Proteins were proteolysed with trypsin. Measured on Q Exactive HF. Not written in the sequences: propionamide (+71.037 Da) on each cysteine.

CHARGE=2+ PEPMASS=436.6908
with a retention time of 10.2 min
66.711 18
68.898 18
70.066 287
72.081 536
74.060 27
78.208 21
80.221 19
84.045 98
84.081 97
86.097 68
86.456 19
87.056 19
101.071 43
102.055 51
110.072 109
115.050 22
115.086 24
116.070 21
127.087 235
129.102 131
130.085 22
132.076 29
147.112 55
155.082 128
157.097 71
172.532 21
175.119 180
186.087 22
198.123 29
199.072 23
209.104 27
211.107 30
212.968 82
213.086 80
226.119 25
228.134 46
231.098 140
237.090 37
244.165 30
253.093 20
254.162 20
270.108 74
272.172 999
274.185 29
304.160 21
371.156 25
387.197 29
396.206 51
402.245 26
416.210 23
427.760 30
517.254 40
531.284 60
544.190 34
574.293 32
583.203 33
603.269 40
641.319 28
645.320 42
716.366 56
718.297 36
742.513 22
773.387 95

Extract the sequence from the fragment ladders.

Since the precursor at m/z 436.6908 has charge 2+, its neutral mass is 871.367 Da.

y ladder as read from the C-terminus, with water plus a proton (19.018) as the base:
y1 175.119: +156.101 = R
y2 272.172: +97.053 = P
y3 387.197: +115.025 = D
y5 603.269: +216.072 = possibly D + T, or E + S (order not shown)
y6 718.297: +115.028 = D
What remains between the final y ion and the whole peptide (MH+)? 154.08 = possibly G + P (order not shown)

b ladder (N-terminus first), start = proton (1.007):
b2 155.082: +154.075 = possibly G + P (order not shown)
b3 270.108: +115.026 = D
b4 371.156: +101.048 = T

The complement of y 387.197 lies 115.03 from b 371.156: D

Together the steps give [154.075]DTDDPR, with each open stretch written as its mass.

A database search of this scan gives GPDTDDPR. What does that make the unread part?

- GP: calculated 154.074, observed 154.075
Calculated mass 871.367 Da; observed 871.367 Da.

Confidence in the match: very high, 99%
What each peak is: imm P (70.066), imm T (74.060), a2 (127.087), b2 (155.082), y1 (175.119), int PD (213.086), y2-H2O (254.162), b3 (270.108), y2 (272.172), b4 (371.156), y3 (387.197), int PDTDD (544.190), b6-H2O (583.203), y5 (603.269), y6 (718.297)